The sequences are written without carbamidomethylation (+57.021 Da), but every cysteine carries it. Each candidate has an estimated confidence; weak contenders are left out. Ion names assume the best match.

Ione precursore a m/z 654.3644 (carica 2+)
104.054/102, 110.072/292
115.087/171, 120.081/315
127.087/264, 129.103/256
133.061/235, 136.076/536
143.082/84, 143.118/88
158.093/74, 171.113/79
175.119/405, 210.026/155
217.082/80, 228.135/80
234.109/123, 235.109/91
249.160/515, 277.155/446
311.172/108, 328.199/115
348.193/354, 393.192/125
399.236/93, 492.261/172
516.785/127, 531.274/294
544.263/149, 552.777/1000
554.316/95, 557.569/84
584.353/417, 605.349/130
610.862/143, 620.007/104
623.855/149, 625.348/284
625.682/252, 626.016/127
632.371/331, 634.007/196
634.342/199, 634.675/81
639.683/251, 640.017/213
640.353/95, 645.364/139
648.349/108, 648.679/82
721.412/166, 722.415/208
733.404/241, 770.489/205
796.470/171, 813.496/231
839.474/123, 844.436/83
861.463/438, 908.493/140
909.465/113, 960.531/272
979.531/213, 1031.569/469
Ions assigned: 175.119 = y1 +R | 393.192 = y3 +MS | 492.261 = y4 +V | 605.349 = y5 +I | 733.404 = y6 +Q | 861.463 = y7 +Q | 960.531 = y8 +V | 1031.569 = y9 +A | 277.155 = b2 +LY | 348.193 = b3 +A | 158.093 = y1-NH3 | 844.436 = y7-NH3 | 249.160 = a2 | 104.054 = Imm-M | 136.076 = Imm-Y
Ranked matches:
  LYAVQQIVMSR | 0.99
Molecular formula: C58H98N16O16S
Precursor mass error: +5.7 ppm
Intensity explained: 32%
Cleavages seen: 8 of 10
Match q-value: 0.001
From protein: non-specific protein-tyrosine kinase (NITINOP_2390, A0A0S4L058)
Location: 78-88
Species: Candidatus Nitrospira
Stretches of unproven order: L1-Y2, M9-S10

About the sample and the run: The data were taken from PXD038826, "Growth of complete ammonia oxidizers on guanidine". Sampled organism(s): Candidatus Nitrospira inopinata. Enzyme: trypsin. How were the spectra acquired? On Q Exactive HF, using HCD.